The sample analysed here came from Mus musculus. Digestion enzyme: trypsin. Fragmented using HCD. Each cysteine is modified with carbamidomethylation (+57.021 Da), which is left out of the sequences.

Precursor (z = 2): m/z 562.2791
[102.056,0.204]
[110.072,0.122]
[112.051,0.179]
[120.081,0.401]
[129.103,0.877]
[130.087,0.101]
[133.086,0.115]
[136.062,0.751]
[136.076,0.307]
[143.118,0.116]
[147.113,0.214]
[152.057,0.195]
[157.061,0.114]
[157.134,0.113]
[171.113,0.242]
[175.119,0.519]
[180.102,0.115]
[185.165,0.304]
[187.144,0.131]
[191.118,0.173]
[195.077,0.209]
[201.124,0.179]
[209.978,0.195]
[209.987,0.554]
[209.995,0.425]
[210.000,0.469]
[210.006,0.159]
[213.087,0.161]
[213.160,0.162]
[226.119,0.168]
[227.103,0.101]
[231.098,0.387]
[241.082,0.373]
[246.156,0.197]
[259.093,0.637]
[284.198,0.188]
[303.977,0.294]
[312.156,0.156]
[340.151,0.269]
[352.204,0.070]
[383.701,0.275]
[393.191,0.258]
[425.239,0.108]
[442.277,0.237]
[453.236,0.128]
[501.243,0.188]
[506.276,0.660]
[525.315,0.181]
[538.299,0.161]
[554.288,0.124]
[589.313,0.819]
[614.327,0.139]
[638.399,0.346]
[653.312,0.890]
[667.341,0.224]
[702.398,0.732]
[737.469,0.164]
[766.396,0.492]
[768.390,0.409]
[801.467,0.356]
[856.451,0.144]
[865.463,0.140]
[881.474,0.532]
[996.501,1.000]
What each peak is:
ion	m/z
a1	102.056
y1	175.119
a2	231.098
b2-H2O	241.082
y2	246.156
b2	259.093
b3-H2O	340.151
y6 2+	383.701
y3	393.191
y4-CH4SO	442.277
b4-H2O	453.236
y4	506.276
y5-CH4SO	589.313
y5	653.312
y6-CH4SO	702.398
y6	766.396
y7-CH4SO	801.467
y7	865.463
Possible peptides:
  EEVLM[Oxidation]LM[Oxidation]AR | very high, 99%
Mods: oxidation on M5 and oxidation on M7
Chemical formula: C46H82N12O16S2
Theoretical neutral mass: 1122.5413 Da
Error: +2.1 ppm
Matched intensity: 39%
Cleavages seen: 7 of 8
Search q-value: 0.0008
Organism: Mus musculus